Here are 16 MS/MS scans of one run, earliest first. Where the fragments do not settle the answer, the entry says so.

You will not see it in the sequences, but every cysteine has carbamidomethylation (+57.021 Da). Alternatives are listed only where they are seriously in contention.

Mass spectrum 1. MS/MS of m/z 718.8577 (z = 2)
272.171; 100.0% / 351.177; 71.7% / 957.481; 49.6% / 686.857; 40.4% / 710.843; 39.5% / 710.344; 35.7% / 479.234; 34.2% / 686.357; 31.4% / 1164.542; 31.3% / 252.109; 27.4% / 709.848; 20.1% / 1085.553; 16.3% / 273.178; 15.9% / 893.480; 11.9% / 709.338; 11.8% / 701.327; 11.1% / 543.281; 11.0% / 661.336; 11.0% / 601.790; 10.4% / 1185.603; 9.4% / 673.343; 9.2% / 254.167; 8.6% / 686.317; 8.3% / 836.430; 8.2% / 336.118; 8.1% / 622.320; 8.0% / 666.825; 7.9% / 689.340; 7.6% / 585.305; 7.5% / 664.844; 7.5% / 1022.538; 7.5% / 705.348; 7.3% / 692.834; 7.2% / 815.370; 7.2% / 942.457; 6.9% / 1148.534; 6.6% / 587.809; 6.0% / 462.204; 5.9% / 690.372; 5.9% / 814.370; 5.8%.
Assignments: no assignments
Candidates: unassigned

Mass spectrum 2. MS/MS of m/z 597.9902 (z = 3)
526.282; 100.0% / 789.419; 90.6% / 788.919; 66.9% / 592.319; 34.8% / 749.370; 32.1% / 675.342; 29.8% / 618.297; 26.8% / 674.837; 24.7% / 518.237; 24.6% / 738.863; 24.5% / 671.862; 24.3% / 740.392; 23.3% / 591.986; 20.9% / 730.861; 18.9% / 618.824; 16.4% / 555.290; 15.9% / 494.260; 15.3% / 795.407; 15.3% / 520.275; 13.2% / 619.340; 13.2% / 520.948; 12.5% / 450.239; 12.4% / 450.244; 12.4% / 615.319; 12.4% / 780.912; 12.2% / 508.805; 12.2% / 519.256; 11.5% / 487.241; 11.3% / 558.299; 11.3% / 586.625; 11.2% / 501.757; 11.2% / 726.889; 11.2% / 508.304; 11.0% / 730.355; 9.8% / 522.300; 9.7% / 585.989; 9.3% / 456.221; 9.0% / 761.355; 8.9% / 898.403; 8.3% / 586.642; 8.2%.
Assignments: no assignments
Candidates: no reliable match

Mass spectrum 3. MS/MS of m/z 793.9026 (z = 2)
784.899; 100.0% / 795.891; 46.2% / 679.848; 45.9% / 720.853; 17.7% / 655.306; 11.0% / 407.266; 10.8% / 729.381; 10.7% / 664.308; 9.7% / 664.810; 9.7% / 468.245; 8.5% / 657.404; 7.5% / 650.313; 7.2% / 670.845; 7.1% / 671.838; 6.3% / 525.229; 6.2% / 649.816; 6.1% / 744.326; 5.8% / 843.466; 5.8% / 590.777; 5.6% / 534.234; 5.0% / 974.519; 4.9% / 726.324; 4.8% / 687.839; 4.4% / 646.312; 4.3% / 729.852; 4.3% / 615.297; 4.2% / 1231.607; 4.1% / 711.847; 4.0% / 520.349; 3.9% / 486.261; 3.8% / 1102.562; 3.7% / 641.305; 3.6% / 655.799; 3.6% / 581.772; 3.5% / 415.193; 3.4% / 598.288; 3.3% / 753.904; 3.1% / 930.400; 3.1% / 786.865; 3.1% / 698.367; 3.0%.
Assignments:
784.899,precursor-H2O^2
679.848,y(11)^2
720.853,b(12)^2
655.306,b(11)-H2O^2
407.266,y(3)
729.381,y(12)^2
664.308,b(11)^2
664.810,b(11)^2 isotope
468.245,b(4)-H2O
657.404,y(5)
670.845,y(11)-H2O^2
525.229,b(9)-H2O^2
843.466,y(7)
590.777,b(10)^2
534.234,b(9)^2
726.324,b(6)-H2O
615.297,b(5)
711.847,b(12)-H2O^2
520.349,y(4)
486.261,b(4)
655.799,b(11)-NH3^2
581.772,b(10)-H2O^2
930.400,b(8)
Candidates: {"EVKEEEGEHIFIK": 0.85}

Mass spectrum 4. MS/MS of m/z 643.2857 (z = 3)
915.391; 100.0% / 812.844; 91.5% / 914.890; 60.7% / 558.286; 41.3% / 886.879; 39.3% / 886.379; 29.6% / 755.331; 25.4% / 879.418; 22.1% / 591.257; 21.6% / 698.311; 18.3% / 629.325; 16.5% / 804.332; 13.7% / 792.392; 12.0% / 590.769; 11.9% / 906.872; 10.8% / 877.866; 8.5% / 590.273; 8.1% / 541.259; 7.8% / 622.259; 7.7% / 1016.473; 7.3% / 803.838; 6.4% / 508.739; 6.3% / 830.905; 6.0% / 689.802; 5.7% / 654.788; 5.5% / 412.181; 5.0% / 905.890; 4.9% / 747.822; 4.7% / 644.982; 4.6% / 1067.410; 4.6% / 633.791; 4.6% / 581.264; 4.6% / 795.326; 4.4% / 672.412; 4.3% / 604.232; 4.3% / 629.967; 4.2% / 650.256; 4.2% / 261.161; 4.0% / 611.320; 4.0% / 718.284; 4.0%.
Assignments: no assignments
Candidates: unassigned

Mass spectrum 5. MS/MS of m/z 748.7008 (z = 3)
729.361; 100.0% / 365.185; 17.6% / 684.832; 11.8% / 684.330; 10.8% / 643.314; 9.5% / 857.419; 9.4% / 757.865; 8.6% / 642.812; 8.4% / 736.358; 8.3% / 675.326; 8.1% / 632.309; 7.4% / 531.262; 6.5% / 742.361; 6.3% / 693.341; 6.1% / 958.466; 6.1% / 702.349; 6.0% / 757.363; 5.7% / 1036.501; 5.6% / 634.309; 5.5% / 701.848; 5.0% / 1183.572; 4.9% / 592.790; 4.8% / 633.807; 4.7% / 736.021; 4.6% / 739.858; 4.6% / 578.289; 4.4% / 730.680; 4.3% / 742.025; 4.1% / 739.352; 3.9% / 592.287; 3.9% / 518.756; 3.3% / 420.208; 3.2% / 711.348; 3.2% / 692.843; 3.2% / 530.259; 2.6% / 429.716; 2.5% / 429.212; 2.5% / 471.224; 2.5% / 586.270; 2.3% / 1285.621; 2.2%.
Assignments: no assignments
Candidates: no confident match
A peptide near this m/z would explain some peaks: GLIVHQGTDDFTTQPTGNAGGR, 3+, precursor 748.03. Ions: y(6) 531.262, y(7) 632.309, y(8) 729.361, y(9) 857.419, y(10) 958.466, b(10) 1036.501, b(11) 1183.572

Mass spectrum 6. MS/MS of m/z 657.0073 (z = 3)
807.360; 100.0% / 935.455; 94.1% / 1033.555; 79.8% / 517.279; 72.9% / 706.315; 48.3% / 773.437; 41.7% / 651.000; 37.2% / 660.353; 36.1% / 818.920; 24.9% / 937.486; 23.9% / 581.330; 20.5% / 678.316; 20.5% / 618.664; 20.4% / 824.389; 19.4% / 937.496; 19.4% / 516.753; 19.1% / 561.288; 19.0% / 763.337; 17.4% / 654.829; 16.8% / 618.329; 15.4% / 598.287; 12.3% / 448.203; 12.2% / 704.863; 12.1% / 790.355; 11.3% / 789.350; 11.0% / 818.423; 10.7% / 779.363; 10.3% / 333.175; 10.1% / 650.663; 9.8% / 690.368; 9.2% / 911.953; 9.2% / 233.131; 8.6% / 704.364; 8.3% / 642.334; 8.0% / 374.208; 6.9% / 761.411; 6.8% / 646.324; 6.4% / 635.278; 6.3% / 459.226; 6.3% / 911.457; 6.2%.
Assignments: no assignments
Candidates: unidentified
A peptide near this m/z would explain some peaks: DREFSATKPYIVIDGEK, 3+, precursor 656.67. Ions: y(3) 333.175, y(4) 448.203, y(5) 561.288, b(5) 635.278, y(6) 660.353, b(6) 706.315, y(7) 773.437, b(7) 807.360, b(8) 935.455, y(9) 1033.555

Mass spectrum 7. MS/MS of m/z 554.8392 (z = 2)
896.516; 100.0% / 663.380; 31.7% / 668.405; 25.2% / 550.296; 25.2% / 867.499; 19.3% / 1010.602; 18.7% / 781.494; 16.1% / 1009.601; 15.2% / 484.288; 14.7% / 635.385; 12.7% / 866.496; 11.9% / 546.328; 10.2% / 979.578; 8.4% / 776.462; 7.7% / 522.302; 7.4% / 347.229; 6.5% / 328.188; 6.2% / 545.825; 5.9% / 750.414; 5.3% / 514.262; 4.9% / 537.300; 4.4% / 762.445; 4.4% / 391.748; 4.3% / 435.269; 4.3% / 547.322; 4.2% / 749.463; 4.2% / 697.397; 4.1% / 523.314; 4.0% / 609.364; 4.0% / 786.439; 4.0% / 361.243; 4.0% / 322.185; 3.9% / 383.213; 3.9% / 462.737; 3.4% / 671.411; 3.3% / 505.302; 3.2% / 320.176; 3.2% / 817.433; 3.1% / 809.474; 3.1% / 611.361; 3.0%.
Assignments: no assignments
Candidates: unassigned
A peptide near this m/z would explain some peaks: KLGLSTFTLK, 2+, precursor 554.34. Ions: y(3) 361.243, y(5) 609.364, y(7) 809.474, y(8) 866.496, y(9) 979.578

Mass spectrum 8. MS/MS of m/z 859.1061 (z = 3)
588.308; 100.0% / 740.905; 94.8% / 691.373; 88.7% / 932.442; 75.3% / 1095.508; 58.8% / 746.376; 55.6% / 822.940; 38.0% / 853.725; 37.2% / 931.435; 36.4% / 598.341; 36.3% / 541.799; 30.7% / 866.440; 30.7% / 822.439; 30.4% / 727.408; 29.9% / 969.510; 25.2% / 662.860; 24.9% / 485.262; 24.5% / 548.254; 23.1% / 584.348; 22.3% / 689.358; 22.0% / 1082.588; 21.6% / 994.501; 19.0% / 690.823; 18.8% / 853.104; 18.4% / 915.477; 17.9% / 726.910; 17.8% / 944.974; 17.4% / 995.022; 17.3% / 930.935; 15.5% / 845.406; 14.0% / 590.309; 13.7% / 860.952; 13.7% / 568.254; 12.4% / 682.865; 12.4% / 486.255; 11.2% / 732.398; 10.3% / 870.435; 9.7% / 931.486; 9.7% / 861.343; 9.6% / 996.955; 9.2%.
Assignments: no assignments
Candidates: no peptide assigned
A peptide near this m/z would explain some peaks: RNTLVNGGGVILEGVYADGTPNTTR, 3+, precursor 858.77. Ions: b(5) 584.348, y(5) 588.308, y(6) 689.358, y(7) 746.376, y(9) 932.442, y(10) 1095.508

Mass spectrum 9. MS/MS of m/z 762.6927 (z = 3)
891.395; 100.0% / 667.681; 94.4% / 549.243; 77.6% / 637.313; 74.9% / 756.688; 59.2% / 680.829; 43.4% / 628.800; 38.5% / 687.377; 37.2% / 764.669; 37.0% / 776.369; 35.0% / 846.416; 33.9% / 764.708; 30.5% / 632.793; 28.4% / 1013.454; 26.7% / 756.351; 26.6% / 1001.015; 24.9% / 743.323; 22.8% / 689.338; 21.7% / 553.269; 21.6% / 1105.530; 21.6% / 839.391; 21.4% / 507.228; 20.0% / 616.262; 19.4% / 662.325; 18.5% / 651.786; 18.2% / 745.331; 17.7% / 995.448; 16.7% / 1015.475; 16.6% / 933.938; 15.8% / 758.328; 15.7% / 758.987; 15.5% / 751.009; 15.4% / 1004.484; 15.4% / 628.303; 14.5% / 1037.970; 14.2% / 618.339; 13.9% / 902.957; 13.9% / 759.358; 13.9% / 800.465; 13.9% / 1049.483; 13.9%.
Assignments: no assignments
Candidates: unassigned

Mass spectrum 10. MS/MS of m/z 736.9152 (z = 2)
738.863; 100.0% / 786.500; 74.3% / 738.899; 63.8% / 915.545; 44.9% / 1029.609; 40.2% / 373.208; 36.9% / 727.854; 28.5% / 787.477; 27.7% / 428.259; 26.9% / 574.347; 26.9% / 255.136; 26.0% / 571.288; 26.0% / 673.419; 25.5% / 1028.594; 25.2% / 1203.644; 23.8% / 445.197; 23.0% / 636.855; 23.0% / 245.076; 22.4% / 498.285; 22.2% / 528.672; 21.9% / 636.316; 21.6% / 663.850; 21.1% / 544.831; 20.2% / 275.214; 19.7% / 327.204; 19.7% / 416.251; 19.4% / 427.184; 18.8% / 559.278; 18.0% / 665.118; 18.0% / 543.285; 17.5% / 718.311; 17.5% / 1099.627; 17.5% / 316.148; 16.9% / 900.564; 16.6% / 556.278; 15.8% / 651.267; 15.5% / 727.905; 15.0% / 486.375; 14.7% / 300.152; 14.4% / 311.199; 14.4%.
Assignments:
786.500,y(7)
915.545,y(8)
673.419,y(6)
727.905,precursor-H2O^2
Candidates: {"SENKVEIKTSPLK": 0.55}

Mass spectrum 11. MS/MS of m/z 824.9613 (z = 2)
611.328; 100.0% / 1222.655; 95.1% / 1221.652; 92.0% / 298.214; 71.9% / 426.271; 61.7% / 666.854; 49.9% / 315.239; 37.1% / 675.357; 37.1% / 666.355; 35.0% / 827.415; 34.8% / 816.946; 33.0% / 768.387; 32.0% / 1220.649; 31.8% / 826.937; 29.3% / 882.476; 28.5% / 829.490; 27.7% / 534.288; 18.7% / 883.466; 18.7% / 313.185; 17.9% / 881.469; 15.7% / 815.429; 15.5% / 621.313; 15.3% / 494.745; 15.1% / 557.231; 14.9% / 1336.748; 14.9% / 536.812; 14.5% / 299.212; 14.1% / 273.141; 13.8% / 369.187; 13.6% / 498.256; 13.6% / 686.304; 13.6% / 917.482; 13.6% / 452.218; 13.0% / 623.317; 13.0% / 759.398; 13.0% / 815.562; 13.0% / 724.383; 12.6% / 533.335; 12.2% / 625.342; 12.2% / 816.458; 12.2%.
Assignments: no assignments
Candidates: none found
A peptide near this m/z would explain some peaks: LAIQPELLFSTQGTK, 2+, precursor 823.46. Ions: b(3) 298.214, b(4) 426.271, y(5) 534.288, y(7) 768.387, y(8) 881.469, y(11) 1220.649

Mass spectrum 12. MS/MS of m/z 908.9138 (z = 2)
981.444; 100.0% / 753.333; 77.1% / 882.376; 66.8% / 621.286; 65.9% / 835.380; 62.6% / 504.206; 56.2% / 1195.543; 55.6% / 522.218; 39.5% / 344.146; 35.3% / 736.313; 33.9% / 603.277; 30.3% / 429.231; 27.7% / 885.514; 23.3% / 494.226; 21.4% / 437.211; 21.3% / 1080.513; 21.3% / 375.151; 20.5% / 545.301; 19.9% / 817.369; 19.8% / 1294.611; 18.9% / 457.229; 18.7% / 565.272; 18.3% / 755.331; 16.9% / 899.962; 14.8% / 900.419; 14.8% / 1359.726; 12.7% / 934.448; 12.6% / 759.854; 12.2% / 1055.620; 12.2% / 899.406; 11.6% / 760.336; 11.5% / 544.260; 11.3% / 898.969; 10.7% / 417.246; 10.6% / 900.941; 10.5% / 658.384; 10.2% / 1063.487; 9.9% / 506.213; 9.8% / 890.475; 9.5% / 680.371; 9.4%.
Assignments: no assignments
Candidates: none found
A peptide near this m/z would explain some peaks: GTDTFVDVVEGMQFDR, 2+, precursor 908.41. Ions: b(4) 375.151, y(3) 437.211, b(5) 522.218, y(4) 565.272, b(6) 621.286, b(7) 736.313, y(6) 753.333, b(8) 835.380, y(7) 882.376, b(9) 934.448, y(8) 981.444, y(9) 1080.513, y(10) 1195.543, y(11) 1294.611

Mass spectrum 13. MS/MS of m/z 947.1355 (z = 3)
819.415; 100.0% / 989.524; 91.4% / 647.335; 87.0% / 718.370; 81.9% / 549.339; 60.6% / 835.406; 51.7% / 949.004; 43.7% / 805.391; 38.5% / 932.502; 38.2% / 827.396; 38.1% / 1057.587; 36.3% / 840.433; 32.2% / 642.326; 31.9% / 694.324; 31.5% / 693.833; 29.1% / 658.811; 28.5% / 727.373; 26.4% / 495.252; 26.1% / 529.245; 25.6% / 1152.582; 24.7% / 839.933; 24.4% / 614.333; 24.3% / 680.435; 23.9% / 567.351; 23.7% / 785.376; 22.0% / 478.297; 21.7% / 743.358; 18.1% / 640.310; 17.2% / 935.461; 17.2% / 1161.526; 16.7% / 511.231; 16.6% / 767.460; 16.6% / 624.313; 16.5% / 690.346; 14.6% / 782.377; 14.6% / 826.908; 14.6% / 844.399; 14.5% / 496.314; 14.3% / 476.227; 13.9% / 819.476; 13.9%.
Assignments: no assignments
Candidates: none found

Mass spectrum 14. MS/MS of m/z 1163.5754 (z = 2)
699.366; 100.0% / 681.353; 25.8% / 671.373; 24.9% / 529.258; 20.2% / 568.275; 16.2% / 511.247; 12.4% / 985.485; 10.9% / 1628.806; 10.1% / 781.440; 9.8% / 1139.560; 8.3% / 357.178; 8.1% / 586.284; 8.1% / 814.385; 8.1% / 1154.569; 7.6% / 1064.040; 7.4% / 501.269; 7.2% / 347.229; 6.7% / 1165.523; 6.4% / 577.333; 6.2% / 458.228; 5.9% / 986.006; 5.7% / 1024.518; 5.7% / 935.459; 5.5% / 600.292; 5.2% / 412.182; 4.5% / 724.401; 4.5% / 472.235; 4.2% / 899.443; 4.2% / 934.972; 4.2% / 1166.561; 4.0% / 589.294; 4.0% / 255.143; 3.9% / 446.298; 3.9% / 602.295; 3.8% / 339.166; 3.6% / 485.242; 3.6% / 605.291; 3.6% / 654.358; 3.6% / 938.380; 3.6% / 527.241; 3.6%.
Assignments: no assignments
Candidates: unknown
A peptide near this m/z would explain some peaks: EAGVTAGLPDYINGWGFMVVTK, 2+, precursor 1163.09. Ions: y(3) 347.229, b(4) 357.178, y(4) 446.298, b(5) 458.228, b(6) 529.258, b(7) 586.284, b(8) 699.366

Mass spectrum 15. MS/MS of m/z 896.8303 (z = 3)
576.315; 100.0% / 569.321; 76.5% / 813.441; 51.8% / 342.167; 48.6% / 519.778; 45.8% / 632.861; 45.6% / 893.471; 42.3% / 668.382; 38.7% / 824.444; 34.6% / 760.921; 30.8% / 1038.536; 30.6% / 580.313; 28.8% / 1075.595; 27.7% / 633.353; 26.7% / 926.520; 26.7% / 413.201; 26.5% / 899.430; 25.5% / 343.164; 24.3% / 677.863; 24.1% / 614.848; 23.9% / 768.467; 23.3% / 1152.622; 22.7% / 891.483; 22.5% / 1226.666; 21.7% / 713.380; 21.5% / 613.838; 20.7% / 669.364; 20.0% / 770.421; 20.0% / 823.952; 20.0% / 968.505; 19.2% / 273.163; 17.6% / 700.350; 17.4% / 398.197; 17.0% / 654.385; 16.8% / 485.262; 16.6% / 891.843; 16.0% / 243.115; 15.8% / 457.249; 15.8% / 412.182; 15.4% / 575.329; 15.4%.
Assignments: no assignments
Candidates: unidentified

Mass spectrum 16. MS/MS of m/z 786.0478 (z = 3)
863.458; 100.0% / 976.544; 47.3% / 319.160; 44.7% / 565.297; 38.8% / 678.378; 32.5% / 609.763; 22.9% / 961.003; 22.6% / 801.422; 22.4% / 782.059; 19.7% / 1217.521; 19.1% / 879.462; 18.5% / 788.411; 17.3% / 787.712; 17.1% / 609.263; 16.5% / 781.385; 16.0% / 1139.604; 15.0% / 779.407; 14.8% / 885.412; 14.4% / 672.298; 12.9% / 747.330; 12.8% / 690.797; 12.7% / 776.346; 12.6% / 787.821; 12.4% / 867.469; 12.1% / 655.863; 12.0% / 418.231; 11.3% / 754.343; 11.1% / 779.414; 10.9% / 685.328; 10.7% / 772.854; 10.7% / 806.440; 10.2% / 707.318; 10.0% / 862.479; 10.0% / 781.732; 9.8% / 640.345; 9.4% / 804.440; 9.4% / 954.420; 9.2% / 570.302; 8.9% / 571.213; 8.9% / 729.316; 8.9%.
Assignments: no assignments
Candidates: none found

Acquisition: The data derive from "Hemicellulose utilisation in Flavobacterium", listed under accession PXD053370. Sample species: Flavobacterium sp. F52. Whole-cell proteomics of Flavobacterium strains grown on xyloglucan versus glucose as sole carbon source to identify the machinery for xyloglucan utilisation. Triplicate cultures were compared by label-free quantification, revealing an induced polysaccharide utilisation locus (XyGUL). Sample details: strain: DSM2064 (UW101); material: whole cells; medium: minimal A medium with xyloglucan. The proteins underwent trypsin digestion. Instrument of acquisition: Orbitrap Fusion.